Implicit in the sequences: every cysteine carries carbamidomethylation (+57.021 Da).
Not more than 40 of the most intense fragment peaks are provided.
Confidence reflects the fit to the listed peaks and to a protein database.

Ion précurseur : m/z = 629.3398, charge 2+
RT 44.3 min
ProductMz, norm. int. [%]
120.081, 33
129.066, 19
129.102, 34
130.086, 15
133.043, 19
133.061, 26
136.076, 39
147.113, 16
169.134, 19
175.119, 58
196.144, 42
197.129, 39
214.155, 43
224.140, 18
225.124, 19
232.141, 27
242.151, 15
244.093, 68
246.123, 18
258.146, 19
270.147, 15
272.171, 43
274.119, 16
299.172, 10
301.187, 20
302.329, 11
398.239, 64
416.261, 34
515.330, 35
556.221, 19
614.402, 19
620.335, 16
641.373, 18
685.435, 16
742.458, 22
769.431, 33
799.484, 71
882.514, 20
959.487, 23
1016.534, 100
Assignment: QLGCGGAVVAIGR
Reliability: 99%
Calculated mass: 1256.6659 Da | Share of listed intensity explained: 47% | Backbone bonds with an ion: 10 of 12 | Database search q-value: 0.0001 | Protein match: Scavenger receptor cysteine-rich domain-containing protein DMBT1 (Cdcp3, A0A1L1SUH6) | Residues: 1522-1534 | Observed mass: 1256.665 Da | Residues whose order the peaks leave open: Q1-L2, A10-I11
Matched peaks: {"129.066": "internal-GA", "133.043": "immonium C(cam)", "175.119": "y1", "214.155": "a2", "224.140": "b2-H2O", "225.124": "b2-NH3", "232.141": "y2", "242.151": "b2", "299.172": "b3", "416.261": "y4", "515.330": "y5", "556.221": "b6-NH3", "614.402": "y6", "620.335": "precursor-H2O++", "685.435": "y7", "742.458": "y8", "799.484": "y9", "1016.534": "y11"}

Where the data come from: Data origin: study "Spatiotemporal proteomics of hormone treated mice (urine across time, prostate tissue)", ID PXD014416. The specimen is from Mus musculus. Conditions of this sample: material: prostate; treatment: untreated; time: 8 weeks. The protease used was trypsin. Which instrument and fragmentation? Q Exactive and HCD.